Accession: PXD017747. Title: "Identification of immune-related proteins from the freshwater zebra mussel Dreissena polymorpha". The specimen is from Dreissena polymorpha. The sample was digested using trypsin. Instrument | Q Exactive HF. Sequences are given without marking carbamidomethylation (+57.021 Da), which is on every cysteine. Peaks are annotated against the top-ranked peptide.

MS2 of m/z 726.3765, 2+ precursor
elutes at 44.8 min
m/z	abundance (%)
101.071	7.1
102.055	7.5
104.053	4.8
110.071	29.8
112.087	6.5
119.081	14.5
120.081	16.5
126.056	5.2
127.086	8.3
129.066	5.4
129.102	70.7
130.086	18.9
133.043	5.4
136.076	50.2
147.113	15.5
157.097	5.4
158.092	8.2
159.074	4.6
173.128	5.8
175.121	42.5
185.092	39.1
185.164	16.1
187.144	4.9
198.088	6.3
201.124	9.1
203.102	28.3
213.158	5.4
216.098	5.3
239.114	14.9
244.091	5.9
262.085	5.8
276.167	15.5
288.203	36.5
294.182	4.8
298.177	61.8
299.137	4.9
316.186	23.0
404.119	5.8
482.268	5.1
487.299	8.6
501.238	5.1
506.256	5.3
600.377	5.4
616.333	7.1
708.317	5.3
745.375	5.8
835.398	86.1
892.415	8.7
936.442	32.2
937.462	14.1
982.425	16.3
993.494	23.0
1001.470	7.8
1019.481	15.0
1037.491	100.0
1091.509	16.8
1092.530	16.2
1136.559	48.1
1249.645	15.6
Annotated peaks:
mz,ion
175.121,y1
276.167,y2
506.256,y4
835.398,y7
936.442,y8
1037.491,y9
1136.559,y10
1249.645,y11
203.102,b2
316.186,b3
158.092,y1-NH3
1019.481,y9-H2O
185.092,b2-H2O
298.177,b3-H2O
173.128,int(VT-CO)
185.164,int(IV-CO)
201.124,int(VT)
213.158,int(IV)
102.055,imm. E
104.053,imm. M
112.087,imm. R-NH3
Proposed peptide: TTIVTTPTMTETR - 99%
Elemental formula: C60H106N16O23S
Explained intensity: 54%
Cleavages seen: 8 of 12
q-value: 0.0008
Protein's organism: Dreissena polymorpha
Measured neutral mass: 1450.738 Da
Order not shown by the fragments: P7-M9, T10-E11